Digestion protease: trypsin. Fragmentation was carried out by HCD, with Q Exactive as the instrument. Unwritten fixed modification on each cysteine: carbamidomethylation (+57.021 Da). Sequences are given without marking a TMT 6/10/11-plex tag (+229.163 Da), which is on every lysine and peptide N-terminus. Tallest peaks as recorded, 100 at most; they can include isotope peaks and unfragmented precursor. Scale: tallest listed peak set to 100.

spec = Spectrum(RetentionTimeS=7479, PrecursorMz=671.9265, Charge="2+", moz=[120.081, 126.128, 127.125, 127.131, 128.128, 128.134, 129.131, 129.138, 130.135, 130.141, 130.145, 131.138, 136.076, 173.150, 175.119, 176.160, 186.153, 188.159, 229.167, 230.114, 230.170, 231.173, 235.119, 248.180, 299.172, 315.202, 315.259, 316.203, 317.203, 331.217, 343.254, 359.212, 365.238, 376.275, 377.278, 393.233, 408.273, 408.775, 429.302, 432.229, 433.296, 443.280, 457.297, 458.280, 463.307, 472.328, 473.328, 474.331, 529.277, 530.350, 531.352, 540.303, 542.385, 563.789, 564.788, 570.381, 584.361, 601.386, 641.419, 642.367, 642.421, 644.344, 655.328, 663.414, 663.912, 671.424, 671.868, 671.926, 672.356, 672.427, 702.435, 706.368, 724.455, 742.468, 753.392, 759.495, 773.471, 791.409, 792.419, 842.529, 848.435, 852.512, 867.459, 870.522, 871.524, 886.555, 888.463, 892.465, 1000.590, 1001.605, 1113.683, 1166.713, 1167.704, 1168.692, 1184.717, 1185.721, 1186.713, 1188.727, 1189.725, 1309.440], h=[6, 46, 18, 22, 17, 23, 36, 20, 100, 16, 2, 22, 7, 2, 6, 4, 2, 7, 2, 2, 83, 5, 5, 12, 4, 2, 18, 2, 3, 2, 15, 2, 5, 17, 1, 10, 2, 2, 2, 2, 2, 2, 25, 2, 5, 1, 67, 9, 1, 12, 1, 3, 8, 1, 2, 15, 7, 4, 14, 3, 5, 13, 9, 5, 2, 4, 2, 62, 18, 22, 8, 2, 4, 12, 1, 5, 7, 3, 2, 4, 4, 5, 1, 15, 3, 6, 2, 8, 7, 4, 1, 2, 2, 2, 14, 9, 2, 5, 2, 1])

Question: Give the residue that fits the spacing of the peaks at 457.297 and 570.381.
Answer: The two peaks differ by 113.084; this matches leucine or isoleucine (L/I), residue mass 113.084.

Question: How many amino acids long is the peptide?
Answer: 8 amino acid residues.

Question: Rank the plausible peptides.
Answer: INLATQPK
Chance of being right: 99%

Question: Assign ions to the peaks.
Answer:
* 376.275 = y1
* 473.328 = y2
* 601.386 = y3
* 702.435 = y4
* 773.471 = y5
* 886.555 = y6
* 1000.590 = y7
* 343.254 = b1
* 457.297 = b2
* 570.381 = b3
* 641.419 = b4
* 742.468 = b5
* 870.522 = b6
* 584.361 = y3-NH3
* 724.455 = b5-H2O
* 852.512 = b6-H2O
* 315.259 = a1
* 429.302 = a2
* 542.385 = a3
* 842.529 = a6
* 663.414 = precursor-NH3 2+
* 671.926 = precursor 2+
* 230.114 = int. TQ
* 299.172 = int. NLA
* 230.170 = intact tag
* 126.128 = tag reporter
* 127.125 = tag reporter
* 127.131 = tag reporter
* 128.128 = tag reporter
* 128.134 = tag reporter
* 129.131 = tag reporter
* 129.138 = tag reporter
* 130.135 = tag reporter
* 130.141 = tag reporter
* 130.145 = tag reporter
* 131.138 = tag reporter
* 231.173 = intact tag isotope
* 377.278 = y1 isotope
* 474.331 = y2 isotope
* 642.421 = b4 isotope
* 663.912 = precursor-NH3 2+ isotope
* 672.427 = precursor 2+ isotope
* 871.524 = b6 isotope

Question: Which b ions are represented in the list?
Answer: b1, b2, b3, b4, b5 and b6.

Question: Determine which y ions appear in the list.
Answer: y1, y2, y3, y4, y5, y6 and y7.

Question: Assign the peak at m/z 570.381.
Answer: m/z: 570.381 | Ion: b3 | Description: the first 3 residues (INL), charge 1+